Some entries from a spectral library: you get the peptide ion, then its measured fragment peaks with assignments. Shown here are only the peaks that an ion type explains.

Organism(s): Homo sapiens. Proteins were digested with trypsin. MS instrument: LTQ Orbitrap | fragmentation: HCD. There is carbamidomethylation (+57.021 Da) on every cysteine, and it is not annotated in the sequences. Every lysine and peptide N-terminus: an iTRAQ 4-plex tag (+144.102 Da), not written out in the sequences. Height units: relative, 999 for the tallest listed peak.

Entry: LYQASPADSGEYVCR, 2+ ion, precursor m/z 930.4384
102.054 50 E immonium
136.076 172 Y immonium
158.092 61 y1-17
175.118 71 y1
230.199 81 a1
258.196 165 b1
284.123 52 internal PAD
335.150 119 y2
393.262 43 a2
421.256 111 b2
434.218 115 y3
521.321 280 a3
549.316 999 b3
592.358 52 a4
597.281 191 y4
620.354 490 b4
679.388 68 a5
689.375 371 b5-18
707.387 245 b5
783.344 44 y6
870.374 202 y7
Estimated probability: 0.99